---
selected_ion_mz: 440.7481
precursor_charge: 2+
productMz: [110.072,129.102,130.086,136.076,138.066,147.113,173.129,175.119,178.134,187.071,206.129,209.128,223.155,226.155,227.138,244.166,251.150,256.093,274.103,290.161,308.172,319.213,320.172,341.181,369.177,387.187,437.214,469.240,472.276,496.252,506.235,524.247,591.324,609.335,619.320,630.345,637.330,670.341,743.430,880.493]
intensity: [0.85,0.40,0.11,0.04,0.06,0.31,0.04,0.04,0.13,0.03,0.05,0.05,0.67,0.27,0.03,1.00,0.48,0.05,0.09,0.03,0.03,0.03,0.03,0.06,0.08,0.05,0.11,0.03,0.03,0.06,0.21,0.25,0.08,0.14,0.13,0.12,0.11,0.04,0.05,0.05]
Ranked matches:
  HIGESIPK [99%]
Modified residues: none; Molecular formula: C39H65N11O12; Theoretical neutral mass: 879.4814 Da; Error: +0.3 ppm; Matched intensity: 88%; Bond coverage: 7 of 7; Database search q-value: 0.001; Residues the ladder does not order: none
Peaks accounted for:
147.113 → y1
244.166 → y2
630.345 → y6
743.430 → y7
251.150 → b2
308.172 → b3
437.214 → b4
524.247 → b5
637.330 → b6
129.102 → y1-H2O
130.086 → y1-NH3
226.155 → y2-H2O
227.138 → y2-NH3
290.161 → b3-H2O
506.235 → b5-H2O
619.320 → b6-H2O
223.155 → a2
496.252 → a5
609.335 → a6
880.493 → parent
187.071 → internal GE
256.093 → internal GES-H2O
274.103 → internal GES
387.187 → internal IGES
110.072 → imm. H

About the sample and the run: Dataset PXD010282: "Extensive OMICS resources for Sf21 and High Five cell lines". The study's record names Spodoptera frugiperda and Trichoplusia ni. The sample: strain: Sf21; material: cells; extract: tryptic peptides, high pH reversed-phase prefractionated; method: MaxQuant Andromeda peak list, HCD FTMS. Digest: trypsin. Fragments with a clear isotope pattern were recalculated as singly charged ions.